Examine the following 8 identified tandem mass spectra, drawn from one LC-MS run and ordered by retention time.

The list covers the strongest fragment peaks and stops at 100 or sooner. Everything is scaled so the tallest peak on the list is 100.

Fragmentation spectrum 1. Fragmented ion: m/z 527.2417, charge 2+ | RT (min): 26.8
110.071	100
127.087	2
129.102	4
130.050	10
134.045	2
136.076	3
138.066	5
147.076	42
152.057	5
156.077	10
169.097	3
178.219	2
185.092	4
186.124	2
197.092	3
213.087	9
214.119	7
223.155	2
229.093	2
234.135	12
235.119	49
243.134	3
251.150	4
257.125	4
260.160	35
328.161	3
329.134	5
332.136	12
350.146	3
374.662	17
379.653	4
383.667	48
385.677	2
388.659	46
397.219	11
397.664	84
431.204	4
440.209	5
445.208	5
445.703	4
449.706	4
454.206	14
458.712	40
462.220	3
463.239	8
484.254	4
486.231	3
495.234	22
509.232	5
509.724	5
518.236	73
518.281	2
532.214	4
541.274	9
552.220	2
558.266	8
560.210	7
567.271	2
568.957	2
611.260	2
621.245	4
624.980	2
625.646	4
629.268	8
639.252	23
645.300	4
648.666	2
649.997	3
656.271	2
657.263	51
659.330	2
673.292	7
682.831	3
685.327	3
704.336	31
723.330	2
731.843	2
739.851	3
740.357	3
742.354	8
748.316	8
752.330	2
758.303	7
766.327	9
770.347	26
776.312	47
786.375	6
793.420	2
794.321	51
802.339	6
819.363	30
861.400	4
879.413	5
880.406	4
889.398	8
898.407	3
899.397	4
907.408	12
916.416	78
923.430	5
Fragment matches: 147.08 y(1) +Q, 260.16 y(2) +I, 397.22 y(3) +H, 484.25 y(4) +S, 541.27 y(5) +G, 704.34 y(6) +Y, 819.36 y(7) +D, 916.42 y(8) +P, 458.71 y(8)++, 235.12 b(2) +HP, 350.15 b(3) +D, 657.26 b(6) +YGS, 329.13 b(6)++, 794.32 b(7) +H, 397.66 b(7)++, 907.41 b(8) +I, 454.21 b(8)++, 130.05 y(1)-NH3, 243.13 y(2)-NH3, 802.34 y(7)-NH3, 898.41 y(8)-H2O, 899.40 y(8)-NH3, 449.71 y(8)-H2O++, 332.14 b(3)-H2O, 552.22 b(5)-H2O, 639.25 b(6)-H2O, 776.31 b(7)-H2O, 388.66 b(7)-H2O++, 889.40 b(8)-H2O, 629.27 a(6), 766.33 a(7), 879.41 a(8), 518.24 parent-H2O++, 185.09 int(PD-CO), 213.09 int(PD), 223.16 int(HI-CO), 251.15 int(HI), 110.07 Imm-H, 136.08 Imm-Y
Sequence: HPDYGSHIQ
Est. probability: 0.99

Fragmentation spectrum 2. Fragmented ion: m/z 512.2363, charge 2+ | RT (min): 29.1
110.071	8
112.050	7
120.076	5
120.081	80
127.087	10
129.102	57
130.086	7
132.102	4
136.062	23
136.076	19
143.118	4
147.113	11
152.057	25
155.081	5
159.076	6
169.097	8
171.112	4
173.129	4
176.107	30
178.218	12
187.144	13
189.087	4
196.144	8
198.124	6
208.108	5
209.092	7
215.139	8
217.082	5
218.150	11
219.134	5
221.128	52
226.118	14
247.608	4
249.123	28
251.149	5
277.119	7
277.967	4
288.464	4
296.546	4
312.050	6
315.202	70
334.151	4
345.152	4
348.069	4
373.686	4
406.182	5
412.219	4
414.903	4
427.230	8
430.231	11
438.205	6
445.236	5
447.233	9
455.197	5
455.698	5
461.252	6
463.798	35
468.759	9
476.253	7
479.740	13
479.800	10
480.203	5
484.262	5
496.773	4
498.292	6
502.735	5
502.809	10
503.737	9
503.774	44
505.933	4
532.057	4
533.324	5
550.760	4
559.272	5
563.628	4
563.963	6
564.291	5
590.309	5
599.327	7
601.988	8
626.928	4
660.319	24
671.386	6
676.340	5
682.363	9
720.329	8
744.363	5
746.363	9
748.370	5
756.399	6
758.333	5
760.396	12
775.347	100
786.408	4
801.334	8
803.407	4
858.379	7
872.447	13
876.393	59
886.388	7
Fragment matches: 147.11 y(1) +K, 218.15 y(2) +A, 315.20 y(3) +P, 430.23 y(4) +D, 559.27 y(5) +E, 660.32 y(6) +T, 775.35 y(7) +D, 876.39 y(8) +T, 249.12 b(2) +FT, 129.10 y(1)-H2O, 130.09 y(1)-NH3, 412.22 y(4)-H2O, 858.38 y(8)-H2O, 221.13 a(2), 120.08 Imm-F
Sequence: FTDTEDPAK
Est. probability: 0.99

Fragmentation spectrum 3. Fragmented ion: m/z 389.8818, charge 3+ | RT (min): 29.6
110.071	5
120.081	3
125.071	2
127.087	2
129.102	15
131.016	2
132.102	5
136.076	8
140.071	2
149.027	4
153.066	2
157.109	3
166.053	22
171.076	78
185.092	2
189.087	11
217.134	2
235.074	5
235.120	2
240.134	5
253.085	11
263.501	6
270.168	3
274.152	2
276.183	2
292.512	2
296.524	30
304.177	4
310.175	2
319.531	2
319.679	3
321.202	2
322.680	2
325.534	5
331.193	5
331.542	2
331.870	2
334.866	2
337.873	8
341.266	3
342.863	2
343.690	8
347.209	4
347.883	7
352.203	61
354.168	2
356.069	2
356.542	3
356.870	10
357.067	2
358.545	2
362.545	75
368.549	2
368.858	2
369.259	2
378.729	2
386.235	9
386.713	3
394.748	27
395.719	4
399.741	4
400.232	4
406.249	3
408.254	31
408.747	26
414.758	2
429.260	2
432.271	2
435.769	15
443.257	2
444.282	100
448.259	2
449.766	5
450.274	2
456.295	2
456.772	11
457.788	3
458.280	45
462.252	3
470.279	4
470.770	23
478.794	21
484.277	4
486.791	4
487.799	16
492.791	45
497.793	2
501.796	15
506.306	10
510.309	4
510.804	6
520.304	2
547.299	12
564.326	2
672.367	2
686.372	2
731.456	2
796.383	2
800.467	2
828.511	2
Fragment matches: 166.05 y(1) +M[Oxidation], 253.09 y(2) +S, 304.18 b(2) +RF, 432.27 b(3) +K, 547.30 b(4) +D, 274.15 b(4)++, 352.20 b(5)++ +R, 408.75 b(6)++ +I, 458.28 b(7)++ +V, 501.80 b(8)++ +S, 189.09 y(2)-CH4SO, 235.07 y(2)-H2O, 672.37 y(6)-CH4SO, 800.47 y(7)-CH4SO, 686.37 b(5)-NH3, 343.69 b(5)-NH3++, 399.74 b(6)-H2O++, 400.23 b(6)-NH3++, 449.77 b(7)-NH3++, 492.79 b(8)-H2O++, 276.18 a(2), 368.55 parent-CH4SO+++, 369.26 int(RIV), 456.30 int(RIVS), 120.08 Imm-F
Sequence: RFKDRIVSM[Oxidation]
Est. probability: 0.99

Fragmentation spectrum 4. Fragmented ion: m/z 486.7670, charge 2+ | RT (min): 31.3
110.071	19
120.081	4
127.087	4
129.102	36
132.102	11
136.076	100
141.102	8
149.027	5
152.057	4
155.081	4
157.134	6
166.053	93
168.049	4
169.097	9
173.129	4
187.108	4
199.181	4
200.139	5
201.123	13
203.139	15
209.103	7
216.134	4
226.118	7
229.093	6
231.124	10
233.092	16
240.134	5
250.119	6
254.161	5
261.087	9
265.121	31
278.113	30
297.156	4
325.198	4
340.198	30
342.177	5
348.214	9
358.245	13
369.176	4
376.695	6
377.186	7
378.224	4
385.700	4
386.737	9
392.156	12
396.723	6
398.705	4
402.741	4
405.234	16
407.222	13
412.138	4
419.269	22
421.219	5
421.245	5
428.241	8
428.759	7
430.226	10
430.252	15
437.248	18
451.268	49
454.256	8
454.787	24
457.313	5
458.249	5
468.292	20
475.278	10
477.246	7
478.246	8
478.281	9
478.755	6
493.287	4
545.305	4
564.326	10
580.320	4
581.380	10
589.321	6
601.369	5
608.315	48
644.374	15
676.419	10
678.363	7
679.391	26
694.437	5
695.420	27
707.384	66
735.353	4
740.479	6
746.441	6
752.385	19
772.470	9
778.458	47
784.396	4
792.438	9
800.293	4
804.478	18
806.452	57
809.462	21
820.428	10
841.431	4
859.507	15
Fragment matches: 132.10 y(1) +L, 203.14 y(2) +A, 340.20 y(3) +H, 468.29 y(4) +K, 581.38 y(5) +I, 695.42 y(6) +N, 348.21 y(6)++, 809.46 y(7) +N, 405.23 y(7)++, 278.11 b(2) +YN, 392.16 b(3) +N, 385.70 b(6)++ +IKH, 841.43 b(7) +A, 421.22 b(7)++, 451.27 y(4)-NH3, 792.44 y(7)-NH3, 396.72 y(7)-NH3++, 261.09 b(2)-NH3, 752.39 b(6)-H2O, 376.70 b(6)-H2O++, 377.19 b(6)-NH3++, 250.12 a(2), 342.18 int(NNI), 493.29 int(NIKH), 110.07 Imm-H, 136.08 Imm-Y
Sequence: YNNIKHAL
Est. probability: 0.99
Probable second peptide in the scan: RPAPGEVVM[Oxidation], charge 2, m/z 486.25; its peaks: 166.05 y(1), 254.16 b(2), 265.12 y(2), 325.20 b(3), 608.32 b(6), 707.38 b(7), 806.45 b(8)

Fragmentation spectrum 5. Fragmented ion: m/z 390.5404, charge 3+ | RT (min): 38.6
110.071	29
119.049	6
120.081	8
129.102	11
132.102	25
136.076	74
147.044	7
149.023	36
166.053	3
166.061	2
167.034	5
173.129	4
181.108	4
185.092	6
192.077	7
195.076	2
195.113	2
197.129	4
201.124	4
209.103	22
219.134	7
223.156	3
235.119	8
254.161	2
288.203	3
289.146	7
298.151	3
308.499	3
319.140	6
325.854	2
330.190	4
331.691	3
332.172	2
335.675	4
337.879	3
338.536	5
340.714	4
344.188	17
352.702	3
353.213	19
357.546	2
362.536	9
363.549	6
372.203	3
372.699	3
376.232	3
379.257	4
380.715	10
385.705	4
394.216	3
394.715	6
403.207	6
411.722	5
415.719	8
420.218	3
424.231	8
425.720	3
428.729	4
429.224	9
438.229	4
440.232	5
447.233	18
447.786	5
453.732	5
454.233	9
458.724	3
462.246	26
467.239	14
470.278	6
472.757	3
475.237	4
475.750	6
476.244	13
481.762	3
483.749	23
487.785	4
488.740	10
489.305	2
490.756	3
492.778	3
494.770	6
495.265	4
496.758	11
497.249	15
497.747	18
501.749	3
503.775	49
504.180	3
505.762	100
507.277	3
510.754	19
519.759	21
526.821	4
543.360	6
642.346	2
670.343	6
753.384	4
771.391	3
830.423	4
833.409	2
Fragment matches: 132.10 y(1) +L, 219.13 y(2) +S, 753.38 y(6), 503.78 y(8)++ +PR, 344.19 b(5)++, 425.72 b(6)++ +Y, 476.24 b(7)++ +T, 519.76 b(8)++ +S, 201.12 y(2)-H2O, 494.77 y(8)-H2O++, 495.27 y(8)-NH3++, 670.34 b(5)-NH3, 335.68 b(5)-NH3++, 833.41 b(6)-NH3, 467.24 b(7)-H2O++, 510.75 b(8)-H2O++, 136.08 Imm-Y
Sequence: YPRNRYTSL
Est. probability: 0.99

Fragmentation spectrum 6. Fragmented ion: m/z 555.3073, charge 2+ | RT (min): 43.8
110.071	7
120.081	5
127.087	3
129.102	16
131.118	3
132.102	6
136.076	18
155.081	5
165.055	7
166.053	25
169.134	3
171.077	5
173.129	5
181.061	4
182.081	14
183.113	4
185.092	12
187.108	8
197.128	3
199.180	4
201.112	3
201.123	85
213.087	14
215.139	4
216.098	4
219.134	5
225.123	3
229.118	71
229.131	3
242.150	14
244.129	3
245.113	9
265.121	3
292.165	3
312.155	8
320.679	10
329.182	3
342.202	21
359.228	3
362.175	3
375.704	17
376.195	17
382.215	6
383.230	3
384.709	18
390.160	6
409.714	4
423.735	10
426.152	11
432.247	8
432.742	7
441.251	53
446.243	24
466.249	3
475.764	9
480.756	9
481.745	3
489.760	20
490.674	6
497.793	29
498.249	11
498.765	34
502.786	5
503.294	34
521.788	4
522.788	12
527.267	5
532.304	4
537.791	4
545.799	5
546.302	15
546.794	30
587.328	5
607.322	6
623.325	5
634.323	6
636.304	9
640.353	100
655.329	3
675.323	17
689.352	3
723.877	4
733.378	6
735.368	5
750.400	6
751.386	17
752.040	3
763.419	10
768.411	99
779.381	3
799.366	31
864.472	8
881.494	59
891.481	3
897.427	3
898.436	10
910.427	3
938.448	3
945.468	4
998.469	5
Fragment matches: 132.10 y(1) +L, 219.13 y(2) +S, 503.29 y(4) +RQ, 640.35 y(5) +H, 320.68 y(5)++, 768.41 y(6) +Q, 384.71 y(6)++, 881.49 y(7) +L, 441.25 y(7)++, 497.79 y(8)++ +L, 229.12 b(2) +DL, 342.20 b(3) +L, 607.32 b(5) +QH, 763.42 b(6) +R, 382.22 b(6)++, 891.48 b(7) +Q, 446.24 b(7)++, 489.76 b(8)++ +S, 329.18 y(3)-H2O, 623.33 y(5)-NH3, 750.40 y(6)-H2O, 751.39 y(6)-NH3, 375.70 y(6)-H2O++, 376.20 y(6)-NH3++, 864.47 y(7)-NH3, 432.25 y(7)-H2O++, 432.74 y(7)-NH3++, 480.76 b(8)-H2O++, 201.12 a(2), 546.30 parent-H2O++, 546.79 parent-NH3++, 216.10 int(QS), 242.15 int(LQ), 110.07 Imm-H
Sequence: DLLQHRQSL
Est. probability: 0.99

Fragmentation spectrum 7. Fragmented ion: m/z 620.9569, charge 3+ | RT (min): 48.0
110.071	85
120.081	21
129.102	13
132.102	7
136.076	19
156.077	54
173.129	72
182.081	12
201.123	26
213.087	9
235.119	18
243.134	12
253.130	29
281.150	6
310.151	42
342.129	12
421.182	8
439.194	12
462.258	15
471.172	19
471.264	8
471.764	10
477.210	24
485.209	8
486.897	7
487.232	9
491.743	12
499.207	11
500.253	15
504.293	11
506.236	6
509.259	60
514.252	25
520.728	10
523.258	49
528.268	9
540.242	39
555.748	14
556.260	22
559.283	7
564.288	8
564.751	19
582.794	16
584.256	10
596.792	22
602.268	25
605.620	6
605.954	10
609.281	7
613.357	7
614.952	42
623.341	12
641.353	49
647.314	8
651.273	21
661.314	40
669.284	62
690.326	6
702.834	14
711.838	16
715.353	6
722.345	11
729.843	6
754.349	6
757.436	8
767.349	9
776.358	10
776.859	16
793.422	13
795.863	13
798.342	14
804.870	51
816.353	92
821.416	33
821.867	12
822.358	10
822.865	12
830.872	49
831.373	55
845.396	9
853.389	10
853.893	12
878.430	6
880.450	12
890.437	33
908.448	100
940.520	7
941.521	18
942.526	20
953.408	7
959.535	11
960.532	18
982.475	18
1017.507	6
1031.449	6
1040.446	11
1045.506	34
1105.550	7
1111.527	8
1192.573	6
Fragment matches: 156.08 y(1) +H, 253.13 y(2) +P, 310.15 y(3) +G, 439.19 y(4) +E, 540.24 y(5) +T, 669.28 y(6) +E, 816.35 y(7) +F, 953.41 y(8) +H, 477.21 y(8)++, 1040.45 y(9) +S, 520.73 y(9)++, 729.84 y(12)++ +RYV, 830.87 y(14)++ +SD, 201.12 b(2) +SL, 559.28 b(5) +SDR, 722.35 b(6) +Y, 821.42 b(7) +V, 908.45 b(8) +S, 1045.51 b(9) +H, 523.26 b(9)++, 1192.57 b(10) +F, 596.79 b(10)++, 661.31 b(11)++ +E, 711.84 b(12)++ +T, 776.36 b(13)++ +E, 804.87 b(14)++ +G, 853.39 b(15)++ +P, 421.18 y(4)-H2O, 651.27 y(6)-H2O, 798.34 y(7)-H2O, 821.87 y(14)-H2O++, 822.36 y(14)-NH3++, 890.44 b(8)-H2O, 514.25 b(9)-H2O++, 702.83 b(12)-H2O++, 767.35 b(13)-H2O++, 795.86 b(14)-H2O++, 173.13 a(2), 793.42 a(7), 880.45 a(8), 1017.51 a(9), 614.95 parent-H2O+++, 487.23 int(YVSH), 110.07 Imm-H, 120.08 Imm-F, 136.08 Imm-Y, 776.86 b(13)++ isotope, 822.87 y(14)-NH3++ isotope, 831.37 y(14)++ isotope, 853.89 b(15)++ isotope
Sequence: SLSDRYVSHFETEGPH
Est. probability: 0.99
Probable second peptide in the scan: HPGHVLPDEEL, charge 2, m/z 621.81; its peaks: 132.10 y(1), 235.12 b(2), 528.27 b(5), 602.27 y(5), 641.35 b(6), 715.35 y(6), 982.48 b(9), 1105.55 y(10)

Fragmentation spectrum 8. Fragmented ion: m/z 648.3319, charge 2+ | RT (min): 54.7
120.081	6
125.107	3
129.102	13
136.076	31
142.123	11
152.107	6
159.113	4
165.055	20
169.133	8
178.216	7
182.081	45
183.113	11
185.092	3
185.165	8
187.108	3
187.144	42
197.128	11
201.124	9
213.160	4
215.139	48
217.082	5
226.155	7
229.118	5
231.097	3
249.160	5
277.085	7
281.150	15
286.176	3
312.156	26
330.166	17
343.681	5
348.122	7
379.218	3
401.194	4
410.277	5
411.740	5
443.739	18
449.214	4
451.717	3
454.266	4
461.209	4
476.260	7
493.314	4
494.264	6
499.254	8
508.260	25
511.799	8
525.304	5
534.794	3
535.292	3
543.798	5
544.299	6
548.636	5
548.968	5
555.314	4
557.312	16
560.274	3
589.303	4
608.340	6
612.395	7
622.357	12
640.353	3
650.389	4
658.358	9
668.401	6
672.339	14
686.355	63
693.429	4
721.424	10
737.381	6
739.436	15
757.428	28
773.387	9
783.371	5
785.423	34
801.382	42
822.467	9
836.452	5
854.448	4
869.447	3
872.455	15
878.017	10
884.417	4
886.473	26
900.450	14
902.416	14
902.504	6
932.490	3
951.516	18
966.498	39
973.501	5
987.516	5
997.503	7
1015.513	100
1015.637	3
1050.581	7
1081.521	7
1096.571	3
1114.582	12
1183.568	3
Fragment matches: 182.08 y(1) +Y, 281.15 y(2) +V, 869.45 y(7), 966.50 y(8) +P, 1081.52 y(9) +D, 215.14 b(2) +LT, 330.17 b(3) +D, 555.31 b(5) +PK, 668.40 b(6) +L, 739.44 b(7) +A, 886.47 b(8) +M[Oxidation], 443.74 b(8)++, 1015.51 b(9) +E, 508.26 b(9)++, 1114.58 b(10) +V, 902.50 y(8)-CH4SO, 197.13 b(2)-H2O, 312.16 b(3)-H2O, 650.39 b(6)-H2O, 721.42 b(7)-H2O, 822.47 b(8)-CH4SO, 951.52 b(9)-CH4SO, 997.50 b(9)-H2O, 499.25 b(9)-H2O++, 1050.58 b(10)-CH4SO, 1096.57 b(10)-H2O, 187.14 a(2), 987.52 a(9), 201.12 int(EV-CO), 217.08 int(TD), 226.16 int(PK), 229.12 int(EV), 277.09 int(M[Oxidation]E), 348.12 int(AM[Oxidation]E), 410.28 int(PKLA), 454.27 int(DPKL), 461.21 int(LAM[Oxidation]E), 557.31 int(PKLAM[Oxidation]), 686.36 int(PKLAM[Oxidation]E), 136.08 Imm-Y
Sequence: LTDPKLAM[Oxidation]EVY
Est. probability: 0.99

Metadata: Source organism: Homo sapiens. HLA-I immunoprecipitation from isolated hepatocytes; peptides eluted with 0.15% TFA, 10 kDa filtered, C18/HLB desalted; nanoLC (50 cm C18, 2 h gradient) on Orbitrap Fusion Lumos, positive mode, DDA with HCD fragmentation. Sample details: extract: HLA-I bound peptides (immunoprecipitation). Digestion enzyme: none used. How were the spectra acquired? On Orbitrap Fusion Lumos, using HCD.